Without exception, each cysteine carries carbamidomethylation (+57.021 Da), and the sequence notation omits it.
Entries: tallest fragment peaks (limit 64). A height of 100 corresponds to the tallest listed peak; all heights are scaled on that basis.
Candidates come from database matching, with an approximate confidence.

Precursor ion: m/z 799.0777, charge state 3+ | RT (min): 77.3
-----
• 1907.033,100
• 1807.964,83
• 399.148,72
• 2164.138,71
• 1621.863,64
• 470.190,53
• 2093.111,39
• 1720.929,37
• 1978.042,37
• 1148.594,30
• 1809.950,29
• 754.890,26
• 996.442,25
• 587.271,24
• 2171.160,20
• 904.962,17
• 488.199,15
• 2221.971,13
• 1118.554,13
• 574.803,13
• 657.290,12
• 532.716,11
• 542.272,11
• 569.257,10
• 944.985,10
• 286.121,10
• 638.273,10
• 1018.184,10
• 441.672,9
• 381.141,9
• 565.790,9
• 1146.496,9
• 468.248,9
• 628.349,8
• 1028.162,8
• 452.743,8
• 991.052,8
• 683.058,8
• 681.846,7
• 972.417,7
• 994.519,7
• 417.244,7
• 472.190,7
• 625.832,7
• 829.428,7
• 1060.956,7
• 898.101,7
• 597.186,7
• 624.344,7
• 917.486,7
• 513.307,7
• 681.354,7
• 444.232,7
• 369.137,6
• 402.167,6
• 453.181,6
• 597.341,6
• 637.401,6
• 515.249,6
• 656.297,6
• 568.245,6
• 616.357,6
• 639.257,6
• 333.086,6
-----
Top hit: ETADAVSVLFNVPEQLKQDYK isolated at M+1 - 0.90
Mods: none | Molecular formula: C107H168N26O36 | Calculated mass: 2393.2115 Da | Residues the ladder does not order: E1-T2, F10-N11, P13-L16, K17-K21
Peak assignments: [(1907.033, "y16"), (1807.964, "y15"), (399.148, "b4-18"), (2164.138, "y19"), (1621.863, "y13"), (470.190, "b5-18"), (2093.111, "y18"), (1720.929, "y14"), (1978.042, "y17"), (1148.594, "y9"), (754.890, "y12^2"), (587.271, "b6"), (488.199, "b5"), (574.803, "y9^2"), (569.257, "b6-18"), (565.790, "y9-18^2"), (468.248, "internal PEQL"), (452.743, "y7-18^2"), (624.344, "y10^2"), (681.354, "y5"), (656.297, "b7-18")]

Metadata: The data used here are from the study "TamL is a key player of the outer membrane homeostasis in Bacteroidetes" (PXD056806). Organism of origin: Flavobacterium johnsoniae. Sample conditions: medium: CYE medium. Proteins were proteolysed with trypsin. Measurements were performed with timsTOF Pro as the instrument.